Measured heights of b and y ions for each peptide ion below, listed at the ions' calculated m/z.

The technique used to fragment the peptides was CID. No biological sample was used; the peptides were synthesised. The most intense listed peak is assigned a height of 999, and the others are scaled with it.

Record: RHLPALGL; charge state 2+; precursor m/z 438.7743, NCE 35
{132.1019, 40} (y_1);{189.1234, 290} (y_2);{252.6557, 40} (b_4++)
{288.1743, 240} (b_5++);{294.1673, 180} (b_2);{302.2074, 160} (y_3)
{344.7163, 769} (b_6++);{373.2445, 939} (y_4);{407.2514, 999} (b_3)
{470.2973, 859} (y_5);{504.3041, 30} (b_4);{575.3412, 579} (b_5)
{583.3813, 190} (y_6);{688.4253, 609} (b_6);{745.4468, 220} (b_7)

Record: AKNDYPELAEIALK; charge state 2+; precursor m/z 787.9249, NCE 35
{260.1969, 10} (y_2);{314.1823, 30} (b_3);{331.2340, 30} (y_3)
{429.2092, 120} (b_4);{444.3181, 60} (y_4);{573.3607, 40} (y_5)
{592.2725, 250} (b_5);{622.8115, 20} (b_11++);{644.3978, 80} (y_6)
{658.3301, 20} (b_12++);{714.8721, 20} (b_13++);{752.4063, 70} (y_13++)
{757.4818, 100} (y_7);{818.3679, 20} (b_7);{886.5244, 30} (y_8)
{931.4520, 40} (b_8);{983.5771, 999} (y_9);{1002.4891, 30} (b_9)
{1131.5317, 60} (b_10);{1146.6405, 250} (y_10);{1244.6157, 40} (b_11)
{1261.6675, 110} (y_11);{1315.6528, 50} (b_12);{1375.7103, 260} (y_12)
{1428.7369, 40} (b_13)

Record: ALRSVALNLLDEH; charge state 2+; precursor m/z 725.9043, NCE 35
{285.1194, 110} (y_2);{341.2296, 20} (b_3);{356.2292, 10} (b_7++)
{400.1463, 190} (y_3);{413.2507, 20} (b_8++);{427.2243, 10} (y_7++)
{428.2616, 90} (b_4);{469.7927, 60} (b_9++);{512.2771, 10} (y_9++)
{513.2303, 120} (y_4);{526.3348, 20} (b_10++);{527.3300, 50} (b_5)
{555.7931, 10} (y_10++);{583.8482, 30} (b_11++);{598.3671, 130} (b_6)
{626.3144, 160} (y_5);{633.8437, 20} (y_11++);{648.3695, 40} (b_12++)
{690.3857, 50} (y_12++);{711.4512, 250} (b_7);{740.3574, 90} (y_6)
{825.4941, 230} (b_8);{853.4414, 90} (y_7);{924.4785, 70} (y_8)
{938.5782, 300} (b_9);{1023.5469, 180} (y_9);{1051.6622, 509} (b_10)
{1166.6892, 999} (b_11);{1295.7318, 939} (b_12)

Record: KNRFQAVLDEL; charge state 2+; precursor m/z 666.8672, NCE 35
{243.1452, 100} (b_2);{261.1445, 30} (y_2);{337.6903, 10} (b_5++)
{373.2088, 40} (b_6++);{376.1714, 30} (y_3);{399.2463, 40} (b_3)
{422.7430, 120} (b_7++);{479.2851, 220} (b_8++);{489.2555, 70} (y_4)
{536.7985, 999} (b_9++);{545.7982, 60} (y_9++);{546.3147, 70} (b_4)
{588.3239, 100} (y_5);{601.3198, 480} (b_10++);{602.8196, 110} (y_10++)
{674.3733, 90} (b_5);{745.4104, 160} (b_6);{787.4196, 40} (y_7)
{844.4788, 460} (b_7);{934.4880, 40} (y_8);{957.5629, 190} (b_8)
{1072.5898, 190} (b_9);{1090.5891, 40} (y_9);{1201.6324, 10} (b_10)
{1204.6321, 90} (y_10)

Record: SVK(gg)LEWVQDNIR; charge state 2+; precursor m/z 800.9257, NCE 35
{288.2030, 30} (y_2);{372.7036, 10} (y_6++);{402.2459, 120} (y_3)
{429.2456, 240} (b_3);{517.2729, 200} (y_4);{542.3297, 160} (b_4)
{542.7929, 30} (b_8++);{645.3315, 549} (y_5);{671.3723, 290} (b_5)
{707.8755, 999} (y_10++);{744.3999, 609} (y_6);{757.4097, 40} (y_11++)
{857.4516, 140} (b_6);{930.4792, 689} (y_7);{956.5200, 260} (b_7)
{1059.5217, 609} (y_8);{1084.5786, 100} (b_8);{1172.6058, 539} (y_9)
{1199.6055, 50} (b_9);{1313.6484, 20} (b_10);{1414.7438, 20} (y_10)
{1426.7325, 50} (b_11)